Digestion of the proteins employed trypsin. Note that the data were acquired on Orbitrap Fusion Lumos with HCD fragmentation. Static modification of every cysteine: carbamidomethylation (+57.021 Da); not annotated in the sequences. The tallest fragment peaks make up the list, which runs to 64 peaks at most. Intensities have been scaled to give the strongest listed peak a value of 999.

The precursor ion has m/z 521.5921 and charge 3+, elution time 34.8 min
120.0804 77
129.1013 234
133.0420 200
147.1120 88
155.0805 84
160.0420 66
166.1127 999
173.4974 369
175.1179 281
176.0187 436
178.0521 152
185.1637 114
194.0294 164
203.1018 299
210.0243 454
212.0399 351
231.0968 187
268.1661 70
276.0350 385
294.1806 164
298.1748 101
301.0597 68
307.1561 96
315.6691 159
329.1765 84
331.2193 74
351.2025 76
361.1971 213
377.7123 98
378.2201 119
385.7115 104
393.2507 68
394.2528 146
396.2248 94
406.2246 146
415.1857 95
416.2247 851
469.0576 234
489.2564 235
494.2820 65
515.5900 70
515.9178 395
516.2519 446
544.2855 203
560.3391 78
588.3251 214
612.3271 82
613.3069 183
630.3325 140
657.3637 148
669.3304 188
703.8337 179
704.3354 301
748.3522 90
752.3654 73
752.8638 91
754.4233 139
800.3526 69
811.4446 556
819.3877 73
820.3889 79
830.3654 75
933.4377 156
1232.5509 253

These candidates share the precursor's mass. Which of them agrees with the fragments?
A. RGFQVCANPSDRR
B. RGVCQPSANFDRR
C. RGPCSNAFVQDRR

A

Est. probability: 0.99
Annotation: 120.0804 immonium F, 133.0420 immonium C(cam), 166.1127 y2++, 175.1179 y1, 307.1561 y5-NH3++, 315.6691 y5++, 331.2193 y2, 361.1971 b3, 489.2564 b4, 515.5900 parent-H2O+++, 515.9178 parent-NH3+++, 516.2519 y4-NH3, 588.3251 b5, 612.3271 y5-H2O, 613.3069 y5-NH3, 630.3325 y5, 703.8337 y12++, 704.3354 y12++ iso1, 748.3522 b6, 819.3877 b7, 933.4377 b8, 1232.5509 b11